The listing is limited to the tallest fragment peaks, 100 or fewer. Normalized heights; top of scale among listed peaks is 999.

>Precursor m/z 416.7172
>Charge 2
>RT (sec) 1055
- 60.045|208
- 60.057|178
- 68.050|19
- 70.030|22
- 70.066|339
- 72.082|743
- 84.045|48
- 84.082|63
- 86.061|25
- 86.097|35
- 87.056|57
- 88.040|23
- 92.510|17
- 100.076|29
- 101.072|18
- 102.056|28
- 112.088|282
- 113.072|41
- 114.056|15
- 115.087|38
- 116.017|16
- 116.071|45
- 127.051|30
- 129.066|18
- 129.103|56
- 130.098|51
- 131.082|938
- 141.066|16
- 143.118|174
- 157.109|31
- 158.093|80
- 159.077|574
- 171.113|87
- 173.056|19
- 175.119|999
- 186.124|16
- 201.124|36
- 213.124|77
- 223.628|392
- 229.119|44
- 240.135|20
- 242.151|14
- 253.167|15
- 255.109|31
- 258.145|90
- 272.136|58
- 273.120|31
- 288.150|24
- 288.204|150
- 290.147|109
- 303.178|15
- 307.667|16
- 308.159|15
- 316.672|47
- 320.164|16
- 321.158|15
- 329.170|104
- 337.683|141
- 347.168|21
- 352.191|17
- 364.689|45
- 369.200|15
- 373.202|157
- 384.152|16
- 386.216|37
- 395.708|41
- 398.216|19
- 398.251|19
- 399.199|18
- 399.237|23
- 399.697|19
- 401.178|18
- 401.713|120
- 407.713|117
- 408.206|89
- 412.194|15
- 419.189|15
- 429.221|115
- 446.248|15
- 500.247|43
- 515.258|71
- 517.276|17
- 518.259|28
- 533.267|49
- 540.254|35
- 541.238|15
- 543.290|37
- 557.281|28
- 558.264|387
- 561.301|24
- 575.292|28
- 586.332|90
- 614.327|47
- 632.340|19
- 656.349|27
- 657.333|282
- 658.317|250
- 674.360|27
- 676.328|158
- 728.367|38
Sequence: RLESGDR (confidence 0.75)
Neutral mass: 831.420 Da
Marked peaks:
- y1, 175.119
- imm. R-NH3, 112.088
- b6, 658.317
- imm. S, 60.045
- y6, 676.328
- parent-H2O 2+, 407.713
- y2, 290.147
- parent-NH3 2+, 408.206
- y1-NH3, 158.093
- y2-H2O, 272.136
- imm. E-H2O, 84.045
- b5, 543.290
- imm. L/I, 86.097
- y1-H2O, 157.109
- y2-NH3, 273.120
- imm. E, 102.056
- b3, 399.237
- imm. D, 88.040
- y3, 347.168
- b2-NH3, 253.167

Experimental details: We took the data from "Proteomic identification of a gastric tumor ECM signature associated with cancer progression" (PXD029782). The sample was prepared from Homo sapiens. Sample details: material: normal distant gastric mucosa ECM (decellularized); clinical group: gastric adenocarcinoma patient. Proteins were cut into peptides with trypsin. How were the spectra acquired? On Q Exactive, using HCD.